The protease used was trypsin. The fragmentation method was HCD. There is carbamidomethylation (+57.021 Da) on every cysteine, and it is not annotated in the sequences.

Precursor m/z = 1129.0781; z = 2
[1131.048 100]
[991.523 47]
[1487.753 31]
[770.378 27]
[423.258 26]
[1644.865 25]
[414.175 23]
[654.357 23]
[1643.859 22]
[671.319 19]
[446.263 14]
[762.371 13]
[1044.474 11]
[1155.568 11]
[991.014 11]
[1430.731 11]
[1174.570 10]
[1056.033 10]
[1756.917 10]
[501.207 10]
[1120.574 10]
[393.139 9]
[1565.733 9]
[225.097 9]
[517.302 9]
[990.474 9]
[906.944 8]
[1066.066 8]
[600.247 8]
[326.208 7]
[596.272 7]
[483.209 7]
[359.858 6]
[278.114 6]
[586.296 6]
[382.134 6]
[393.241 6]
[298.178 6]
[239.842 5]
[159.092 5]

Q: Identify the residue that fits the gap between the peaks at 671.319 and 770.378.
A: The gap is 99.059, which matches valine (V), residue mass 99.068.

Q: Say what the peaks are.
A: y4 at 446.263 | y5 at 517.302 | y6 at 654.357 | y13 at 1430.731 | y14 at 1487.753 | y16 at 1643.859 | y17 at 1756.917 | y19 2+ at 991.014 | b3 at 414.175 | b4 at 501.207 | b6 at 671.319 | b7 at 770.378 | b9 at 990.474 | b11 at 1174.570 | b20 2+ at 1056.033 | b5-H2O at 596.272 | parent-NH3 2+ at 1120.574 | internal HS at 225.097 | y16 13C at 1644.865

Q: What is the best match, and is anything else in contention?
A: FEHSLGVGYLAGCLVHALGEK 0.99

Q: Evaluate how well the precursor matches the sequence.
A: Since the calculated m/z is 1129.0753, the error works out to +2.4 ppm.